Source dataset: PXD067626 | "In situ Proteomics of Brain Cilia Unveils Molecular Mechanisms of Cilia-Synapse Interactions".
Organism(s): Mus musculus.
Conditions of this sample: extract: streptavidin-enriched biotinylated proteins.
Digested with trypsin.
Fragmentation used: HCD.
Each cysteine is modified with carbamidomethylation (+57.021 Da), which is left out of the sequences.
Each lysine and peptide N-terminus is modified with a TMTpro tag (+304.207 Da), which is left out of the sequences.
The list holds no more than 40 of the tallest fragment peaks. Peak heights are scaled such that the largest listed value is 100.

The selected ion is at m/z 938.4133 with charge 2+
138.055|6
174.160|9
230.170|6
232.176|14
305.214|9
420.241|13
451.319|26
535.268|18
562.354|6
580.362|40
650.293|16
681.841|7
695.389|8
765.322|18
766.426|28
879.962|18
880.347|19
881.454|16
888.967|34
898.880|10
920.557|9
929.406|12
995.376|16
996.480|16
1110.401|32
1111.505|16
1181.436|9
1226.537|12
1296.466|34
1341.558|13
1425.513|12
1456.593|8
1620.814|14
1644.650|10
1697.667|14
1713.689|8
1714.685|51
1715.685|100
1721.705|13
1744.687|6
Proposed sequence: DDDDDDDADEK
Posterior probability: 99%
Lower-ranked matches: -
Elemental formula: C62[13C]14H116N14[15N]4O36
Theoretical neutral mass: 1874.8151 Da
Precursor mass error: -1.6 ppm
Backbone bonds with an ion: 10 of 10
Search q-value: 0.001
Fragment annotation: y1 451.319, y2 580.362, y3 695.389, y4 766.426, y5 881.454, y6 996.480, y7 1111.505, y8 1226.537, y9 1341.558, y10 1456.593, b1 420.241, b2 535.268, b3 650.293, b4 765.322, b5 880.347, b6 995.376, b7 1110.401, b8 1181.436, b9 1296.466, b10 1425.513, y2-18 562.354, parent-18^2 929.406, cleaved tag 305.214